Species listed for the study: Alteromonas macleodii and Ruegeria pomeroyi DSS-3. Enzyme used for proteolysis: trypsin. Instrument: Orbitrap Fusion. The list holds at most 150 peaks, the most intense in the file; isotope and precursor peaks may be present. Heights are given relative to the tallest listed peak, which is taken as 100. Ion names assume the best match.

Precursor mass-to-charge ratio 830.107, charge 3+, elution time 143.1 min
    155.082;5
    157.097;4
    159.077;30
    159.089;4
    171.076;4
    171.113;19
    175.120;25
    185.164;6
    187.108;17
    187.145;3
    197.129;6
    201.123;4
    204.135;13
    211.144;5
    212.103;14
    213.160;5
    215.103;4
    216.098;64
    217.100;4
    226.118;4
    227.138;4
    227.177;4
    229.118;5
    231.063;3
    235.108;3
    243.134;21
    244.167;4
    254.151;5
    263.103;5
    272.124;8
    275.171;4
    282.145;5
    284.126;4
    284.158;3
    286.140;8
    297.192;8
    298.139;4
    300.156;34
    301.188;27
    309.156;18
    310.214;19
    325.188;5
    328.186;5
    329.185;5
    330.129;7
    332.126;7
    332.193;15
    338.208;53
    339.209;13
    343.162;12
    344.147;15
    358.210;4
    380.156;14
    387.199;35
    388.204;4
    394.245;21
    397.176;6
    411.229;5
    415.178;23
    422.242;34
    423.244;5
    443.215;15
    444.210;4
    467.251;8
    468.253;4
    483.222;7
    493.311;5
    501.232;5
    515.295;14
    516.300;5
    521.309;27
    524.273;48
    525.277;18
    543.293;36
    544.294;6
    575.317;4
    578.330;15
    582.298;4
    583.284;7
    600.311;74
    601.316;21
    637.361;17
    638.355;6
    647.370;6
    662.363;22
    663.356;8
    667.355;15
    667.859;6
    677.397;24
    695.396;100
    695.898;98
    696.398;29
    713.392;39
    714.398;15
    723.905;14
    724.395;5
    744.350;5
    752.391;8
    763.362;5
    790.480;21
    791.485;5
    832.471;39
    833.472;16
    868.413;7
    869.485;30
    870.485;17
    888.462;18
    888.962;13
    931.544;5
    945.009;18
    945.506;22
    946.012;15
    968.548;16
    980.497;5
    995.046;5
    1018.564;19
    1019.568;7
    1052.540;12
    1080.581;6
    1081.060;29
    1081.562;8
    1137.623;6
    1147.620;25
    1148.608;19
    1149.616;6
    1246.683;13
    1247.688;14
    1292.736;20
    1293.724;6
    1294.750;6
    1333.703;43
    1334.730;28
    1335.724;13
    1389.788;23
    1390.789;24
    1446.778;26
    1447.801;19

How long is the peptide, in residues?
Residue count: 24.

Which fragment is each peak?
y1 at 175.120 | y3 at 387.199 | y4 at 515.295 | y5 at 662.363 | y7 at 832.471 | y8 at 931.544 | y9 at 1018.564 | y10 at 1147.620 | y11 at 1246.683 | y12 at 1333.703 | y12^2 at 667.355 | y13 at 1446.778 | y13^2 at 723.905 | y16^2 at 888.462 | y17^2 at 945.009 | y20^2 at 1080.581 | b2 at 159.077 | b3 at 216.098 | b4 at 329.185 | b6 at 501.232 | b8 at 713.392 | b6-H2O at 483.222 | b7-H2O at 582.298 | b23-H2O^2 at 1148.608 | a4 at 301.188 | int. GDV at 272.124 | int. LGD at 286.140 | int. DVL at 328.186 | int. DDV at 330.129 | int. GLGD at 343.162 | int. LDD at 344.147 | int. DVLD at 443.215 | b3+i at 217.100 | y3+i at 388.204 | y4+i at 516.300 | y12^2+i at 667.859 | b8+i at 714.398 | y7+i at 833.472 | y16^2+i at 888.962 | y17^2+i at 945.506 | y17^2+2i at 946.012 | y9+i at 1019.568 | y11+i at 1247.688

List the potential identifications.
SAGLGDVLDDVLSVESVGIFKPDR
Probability: 0.90

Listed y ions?
y1, y3, y4, y5, y7, y8, y9, y10, y11, y12, y13, y16, y17 and y20.